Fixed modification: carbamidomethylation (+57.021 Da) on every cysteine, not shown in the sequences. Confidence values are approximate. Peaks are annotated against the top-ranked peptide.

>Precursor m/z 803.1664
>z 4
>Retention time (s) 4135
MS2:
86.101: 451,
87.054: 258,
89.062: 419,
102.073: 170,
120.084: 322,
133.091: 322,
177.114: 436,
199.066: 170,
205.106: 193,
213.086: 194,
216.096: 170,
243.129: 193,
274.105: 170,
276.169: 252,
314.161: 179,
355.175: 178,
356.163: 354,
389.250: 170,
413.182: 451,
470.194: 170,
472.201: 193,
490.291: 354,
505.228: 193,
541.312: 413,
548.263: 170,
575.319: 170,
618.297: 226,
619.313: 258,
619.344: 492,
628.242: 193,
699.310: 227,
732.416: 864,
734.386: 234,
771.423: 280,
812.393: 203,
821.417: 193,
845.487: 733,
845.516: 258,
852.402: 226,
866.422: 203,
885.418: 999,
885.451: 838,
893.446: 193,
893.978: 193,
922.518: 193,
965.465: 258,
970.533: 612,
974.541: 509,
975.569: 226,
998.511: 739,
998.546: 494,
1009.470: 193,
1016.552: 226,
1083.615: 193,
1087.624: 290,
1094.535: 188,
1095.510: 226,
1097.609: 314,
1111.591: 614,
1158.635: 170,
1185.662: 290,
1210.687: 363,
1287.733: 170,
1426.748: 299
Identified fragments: 276.17 -> y2, 389.25 -> y3, 490.29 -> y4, 619.34 -> y5, 732.42 -> y6, 845.52 -> y7, 974.54 -> y8, 1087.62 -> y9, 541.31 -> b5, 87.05 -> immonium N
Sequence: RLGVDTQNLLVSQPDTGEQALEILETITR
Estimated confidence: 0.90
Mods: none
Error: -17.9 ppm
Matched intensity: 19%
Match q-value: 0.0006
Protein: Protein RecA (recA, A0AAX0RHT5)
Position in protein: 107-135
Order taken from the database: R1-D5, T6-A20, T28-R29

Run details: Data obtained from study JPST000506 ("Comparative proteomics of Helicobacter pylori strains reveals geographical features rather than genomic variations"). Conditions of this sample: organism: Helicobacter pylori. The digest was prepared with trypsin.